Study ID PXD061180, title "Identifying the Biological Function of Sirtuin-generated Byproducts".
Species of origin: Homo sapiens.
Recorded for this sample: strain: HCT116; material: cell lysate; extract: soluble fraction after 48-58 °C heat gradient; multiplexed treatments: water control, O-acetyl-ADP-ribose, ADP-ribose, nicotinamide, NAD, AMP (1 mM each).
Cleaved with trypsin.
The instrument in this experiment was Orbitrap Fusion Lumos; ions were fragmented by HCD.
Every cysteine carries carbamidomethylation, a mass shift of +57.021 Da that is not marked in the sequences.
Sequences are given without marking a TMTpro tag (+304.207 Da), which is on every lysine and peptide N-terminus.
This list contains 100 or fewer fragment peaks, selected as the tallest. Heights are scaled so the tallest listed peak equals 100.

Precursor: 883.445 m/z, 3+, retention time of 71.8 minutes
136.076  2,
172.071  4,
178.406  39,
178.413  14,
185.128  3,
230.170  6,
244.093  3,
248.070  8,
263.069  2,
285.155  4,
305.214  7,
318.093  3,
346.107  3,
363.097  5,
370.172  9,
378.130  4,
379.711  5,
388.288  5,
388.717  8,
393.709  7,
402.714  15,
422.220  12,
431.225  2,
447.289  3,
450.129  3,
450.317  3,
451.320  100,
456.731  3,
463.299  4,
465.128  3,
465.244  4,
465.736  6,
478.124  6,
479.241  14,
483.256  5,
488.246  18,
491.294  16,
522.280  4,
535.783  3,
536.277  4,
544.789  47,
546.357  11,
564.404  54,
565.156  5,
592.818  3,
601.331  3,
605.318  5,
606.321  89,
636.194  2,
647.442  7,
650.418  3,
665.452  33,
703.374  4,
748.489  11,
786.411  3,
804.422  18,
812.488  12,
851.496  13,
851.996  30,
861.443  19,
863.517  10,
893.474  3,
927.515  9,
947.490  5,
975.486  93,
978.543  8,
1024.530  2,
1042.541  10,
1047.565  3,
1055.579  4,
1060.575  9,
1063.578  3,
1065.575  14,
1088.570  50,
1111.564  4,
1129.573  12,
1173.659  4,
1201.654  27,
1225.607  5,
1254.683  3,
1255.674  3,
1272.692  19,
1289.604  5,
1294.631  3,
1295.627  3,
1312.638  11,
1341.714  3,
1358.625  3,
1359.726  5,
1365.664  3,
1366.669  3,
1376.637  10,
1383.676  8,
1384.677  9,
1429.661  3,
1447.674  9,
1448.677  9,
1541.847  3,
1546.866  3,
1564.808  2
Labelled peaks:
y1: 451.320
y2: 564.404
y3: 665.452
y4: 812.488
y5: 927.515
y6: 1042.541
y7: 1129.573
y8: 1289.604
y9: 1376.637
y10: 1447.674
b1: 491.294
b2: 606.321
b3: 703.374
b4: 804.422
b5: 861.443
b6: 975.486
b7: 1088.570
b8: 1201.654
b9: 1272.692
b10: 1359.726
y3-H2O: 647.442
y4-CH4SO: 748.489
y5-CH4SO: 863.517
y6-CH4SO: 978.543
y6-H2O: 1024.530
y7-CH4SO: 1065.575
y7-H2O: 1111.564
y8-CH4SO: 1225.607
y9-CH4SO: 1312.638
y9-H2O: 1358.625
y10-CH4SO: 1383.676
y10-H2O: 1429.661
b4-H2O: 786.411
b9-H2O: 1254.683
b9-NH3: 1255.674
b10-H2O: 1341.714
a1: 463.299
a6: 947.490
a7: 1060.575
a8: 1173.659
internal GN: 172.071
internal LA: 185.128
internal SC: 248.070
internal DM[Oxidation]: 263.069
internal GNL: 285.155
internal SDD: 318.093
internal CSD: 363.097
internal PTGN: 370.172
internal SCSD: 450.129
internal SDDM[Oxidation]: 465.128
internal CSDD: 478.124
internal PTGNL: 483.256
tag ion: 305.214
y10-CH4SO M+1: 1384.677
y10 M+1: 1448.677
Putative peptide: WDPTGNLLASCSDDM[Oxidation]TLK (99%)
Mods: oxidation on M15
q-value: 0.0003
Protein: F-box-like/WD repeat-containing protein TBL1XR1 (TBL1XR1, Q9BZK7)
Taxon: Homo sapiens
Precursor neutral mass: 2647.313 Da
Order not shown by the fragments: none